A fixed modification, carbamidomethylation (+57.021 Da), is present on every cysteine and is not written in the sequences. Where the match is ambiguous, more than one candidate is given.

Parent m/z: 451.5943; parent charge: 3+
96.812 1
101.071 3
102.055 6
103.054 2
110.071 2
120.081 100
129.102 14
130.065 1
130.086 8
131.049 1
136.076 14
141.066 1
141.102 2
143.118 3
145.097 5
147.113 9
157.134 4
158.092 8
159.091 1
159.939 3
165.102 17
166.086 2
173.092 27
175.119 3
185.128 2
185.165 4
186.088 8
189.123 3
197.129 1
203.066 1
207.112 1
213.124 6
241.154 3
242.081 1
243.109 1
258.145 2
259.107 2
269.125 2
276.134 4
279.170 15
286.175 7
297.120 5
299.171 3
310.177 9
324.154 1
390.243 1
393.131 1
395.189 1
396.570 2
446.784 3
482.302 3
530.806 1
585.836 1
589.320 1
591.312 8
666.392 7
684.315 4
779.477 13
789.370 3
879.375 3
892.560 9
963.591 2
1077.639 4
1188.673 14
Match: FQNALLVRYTK
Confidence: confident, 99%
Modifications: none; Calculated mass: 1351.7612 Da; Intensity explained: 56%; Backbone bonds with an ion: 6 of 10; From protein: Albumin (ALB, P02768); Location: 427-437; Taxon: Homo sapiens; Residues whose order the peaks leave open: F1-Q2, V7-T10
Fragment assignments:
96.812 1 ?
101.071 3 immonium Q
102.055 6 ?
103.054 2 ?
110.071 2 ?
120.081 100 immonium F
129.102 14 y1-H2O
130.065 1 ?
130.086 8 y1-NH3
131.049 1 ?
136.076 14 immonium Y
141.066 1 ?
141.102 2 ?
143.118 3 ?
145.097 5 ?
147.113 9 y1
157.134 4 int(AL-CO)
158.092 8 int(NA-CO)
159.091 1 ?
159.939 3 ?
165.102 17 ?
166.086 2 ?
173.092 27 ?
175.119 3 ?
185.128 2 int(AL)
185.165 4 ?
186.088 8 int(NA)
189.123 3 ?
197.129 1 ?
203.066 1 ?
207.112 1 ?
213.124 6 ?
241.154 3 ?
242.081 1 ?
243.109 1 int(QN)
258.145 2 ?
259.107 2 b2-NH3
269.125 2 ?
276.134 4 b2
279.170 15 ?
286.175 7 ?
297.120 5 ?
299.171 3 int(NAL)
310.177 9 ?
324.154 1 ?
390.243 1 y6++
393.131 1 ?
395.189 1 ?
396.570 2 ?
446.784 3 y7++
482.302 3 y8++
530.806 1 y9-NH3++
585.836 1 ?
589.320 1 ?
591.312 8 ?
666.392 7 y5
684.315 4 ?
779.477 13 y6
789.370 3 ?
879.375 3 ?
892.560 9 y7
963.591 2 y8
1077.639 4 y9
1188.673 14 ?

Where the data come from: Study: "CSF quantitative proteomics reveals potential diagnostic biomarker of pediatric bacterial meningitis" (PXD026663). Sample organism: Homo sapiens. Proteolysis was carried out with trypsin. The instrument used was Q Exactive. Fragment m/z values are singly charged equivalents where a charge could be assigned, and as recorded otherwise.